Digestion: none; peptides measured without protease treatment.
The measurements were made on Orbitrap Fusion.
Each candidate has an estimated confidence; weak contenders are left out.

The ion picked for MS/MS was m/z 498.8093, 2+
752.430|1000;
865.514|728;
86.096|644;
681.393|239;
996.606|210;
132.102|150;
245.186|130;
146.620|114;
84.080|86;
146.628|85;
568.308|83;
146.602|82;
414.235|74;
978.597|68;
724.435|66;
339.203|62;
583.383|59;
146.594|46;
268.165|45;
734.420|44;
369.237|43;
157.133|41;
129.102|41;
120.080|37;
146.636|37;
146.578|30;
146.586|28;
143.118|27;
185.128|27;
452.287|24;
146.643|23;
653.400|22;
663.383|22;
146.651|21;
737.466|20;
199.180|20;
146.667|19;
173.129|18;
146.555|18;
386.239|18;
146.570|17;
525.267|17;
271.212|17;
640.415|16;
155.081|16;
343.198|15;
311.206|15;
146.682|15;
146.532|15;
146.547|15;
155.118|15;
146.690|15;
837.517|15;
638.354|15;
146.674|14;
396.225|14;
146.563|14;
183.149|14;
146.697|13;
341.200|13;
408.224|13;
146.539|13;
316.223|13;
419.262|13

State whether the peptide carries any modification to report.
No modification to report.

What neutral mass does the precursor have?
995.604 Da, which is the difference m/z − 1.00728 multiplied by 2.

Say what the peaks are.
{"y1+ +L": 132.102, "y2+ +L": 245.186, "y3+ +A": 316.223, "y6+ +PGL": 583.383, "b3+ +KVD": 343.198, "b4+ +A": 414.235, "b6+ +PG": 568.308, "b7+ +L": 681.393, "b7++": 341.200, "b8+ +A": 752.430, "b9+ +L": 865.514, "b4-H2O+": 396.225, "b7-H2O+": 663.383, "b8-H2O+": 734.420, "a4+": 386.239, "a7+": 653.400, "a8+": 724.435, "a9+": 837.517, "p+": 996.606, "internal PG": 155.081, "internal LA-CO": 157.133, "internal LA": 185.128, "internal PGL": 268.165, "internal APGL": 339.203, "internal PGLAL": 452.287, "immonium K-NH3": 84.080, "immonium L/I": 86.096}

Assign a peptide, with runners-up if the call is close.
KVDAPGLALL (0.99)

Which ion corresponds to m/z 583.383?
It is y6+ at m/z 583.383: the last 6 residues (PGLALL), charge 1+.

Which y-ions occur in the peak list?
y1, y2, y3 and y6.

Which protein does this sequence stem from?
Midasin (MDN1, Q9NU22), residues 2735 to 2744.